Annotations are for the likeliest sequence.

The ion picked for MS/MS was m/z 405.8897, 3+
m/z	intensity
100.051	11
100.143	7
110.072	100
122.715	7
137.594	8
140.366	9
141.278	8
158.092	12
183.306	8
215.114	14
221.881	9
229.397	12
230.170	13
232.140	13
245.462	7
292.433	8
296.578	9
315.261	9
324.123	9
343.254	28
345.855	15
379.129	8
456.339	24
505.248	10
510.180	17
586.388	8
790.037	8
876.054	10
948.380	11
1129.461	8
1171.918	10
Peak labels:
110.072,imm. H
343.254,b1
456.339,b2
510.180,y4
215.114,y2-NH3
230.170,tag ion
232.140,y2
158.092,y1-NH3
324.123,y5^2+
315.261,a1
What it could be:
1) [+229.1629]-LLLHC[+45.9877]EGR [confident]
Calculated monoisotopic mass: 1214.6467 Da; From protein: Cell adhesion molecule 3 (CADM3, A0A5F9DKY9); Protein positions: 282-289; Organism: Oryctolagus cuniculus; Precursor neutral mass: 1214.647 Da; Residues whose order the peaks leave open: C5-E6, G7-R8

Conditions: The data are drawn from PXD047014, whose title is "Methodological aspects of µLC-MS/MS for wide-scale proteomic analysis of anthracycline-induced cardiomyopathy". Sample: Oryctolagus cuniculus. Sample conditions: strain: New Zealand White; material: left ventricular myocardium; tmt channels: daunorubicin-treated and saline control, 3 animals each. Peptides were produced with trypsin as the protease. Fragmentation: HCD; instrument: Q Exactive.